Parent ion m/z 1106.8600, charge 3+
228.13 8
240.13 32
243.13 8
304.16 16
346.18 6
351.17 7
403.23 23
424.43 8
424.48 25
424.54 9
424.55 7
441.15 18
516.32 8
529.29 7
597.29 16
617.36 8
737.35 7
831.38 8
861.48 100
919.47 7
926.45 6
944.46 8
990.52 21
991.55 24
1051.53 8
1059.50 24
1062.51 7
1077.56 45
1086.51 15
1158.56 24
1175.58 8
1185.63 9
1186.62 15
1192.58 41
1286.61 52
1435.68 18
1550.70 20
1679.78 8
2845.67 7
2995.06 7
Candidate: TVC[+57.0215]IYGHLDVQPAALEDGWDSEPFTLVER selected as M+1 - 90%
Mods: carbamidomethylation on C3 | Molecular formula: C148H221N37O48S | Theoretical neutral mass: 3316.5710 Da | Bonds covered: 16 of 28 | Taxon: Homo sapiens | Order taken from the database: T1-H7, P12-L15, G18-W19, P23-F24, E28-R29
Peak labels:
304.16: y2+
403.23: y3+
516.32: y4+
617.36: y5+
861.48: y7+
990.52: y8+
1077.56: y9+
1192.58: y10+
1435.68: y12+
1550.70: y13+
1679.78: y14+
831.38: b7+
944.46: b8+
1059.50: b9+
1158.56: b10+
1286.61: b11+
926.45: b8-H2O+
228.13: internal VQ
240.13: internal PAA
243.13: internal LE
346.18: internal PFT
597.29: internal PAALED

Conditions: Origin (species): Homo sapiens. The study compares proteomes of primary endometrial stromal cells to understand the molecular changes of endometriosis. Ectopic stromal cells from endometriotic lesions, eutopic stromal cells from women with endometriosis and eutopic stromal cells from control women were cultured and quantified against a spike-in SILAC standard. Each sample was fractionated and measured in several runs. Recorded for this sample: material: eutopic endometrial stromal cells; method: SILAC spike-in standard, Q Exactive LC-MS/MS. Digestion was done with trypsin. These are HCD spectra.